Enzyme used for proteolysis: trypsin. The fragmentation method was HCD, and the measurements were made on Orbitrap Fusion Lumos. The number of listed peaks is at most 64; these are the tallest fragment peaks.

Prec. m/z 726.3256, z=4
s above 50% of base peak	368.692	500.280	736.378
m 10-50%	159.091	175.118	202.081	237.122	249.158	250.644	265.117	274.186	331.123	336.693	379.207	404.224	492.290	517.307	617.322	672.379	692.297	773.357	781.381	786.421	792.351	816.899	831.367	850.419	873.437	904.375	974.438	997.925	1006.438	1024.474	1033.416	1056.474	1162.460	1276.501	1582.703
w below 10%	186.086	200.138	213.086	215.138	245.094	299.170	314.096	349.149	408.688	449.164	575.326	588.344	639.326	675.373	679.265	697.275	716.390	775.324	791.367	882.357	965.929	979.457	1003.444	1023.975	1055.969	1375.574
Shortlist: {"SNEYANLVGGERYEPDEENPM(ox)LGFR": "99%"}
Modified residues: oxidation on M21; Chemical formula: C124H184N34O45S; Share of listed intensity explained: 49%; Bond coverage: 13 of 24; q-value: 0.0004; Observed mass: 2901.273 Da; Order not fixed by the main ion series: S1-N2, Y4-N6, G9-E14, P15-E17, G23-F24
Labelled peaks: {"175.12": "y1", "379.21": "y3", "492.29": "y4", "639.33": "y5", "736.38": "y6", "368.69": "y6^2", "850.42": "y7", "979.46": "y8", "1006.44": "y17^2", "1055.97": "y18^2", "202.08": "b2", "331.12": "b3", "679.27": "b6", "792.35": "b7", "1582.70": "b14", "575.33": "y5-CH4SO", "672.38": "y6-CH4SO", "336.69": "y6-CH4SO^2", "786.42": "y7-CH4SO", "974.44": "y17-CH4SO^2", "997.93": "y17-NH3^2", "1023.98": "y18-CH4SO^2", "314.10": "b3-NH3", "775.32": "b7-NH3", "299.17": "int(ANL)", "349.15": "int(YAN)", "1024.47": "y18-CH4SO^2 isotope", "1056.47": "y18^2 isotope"}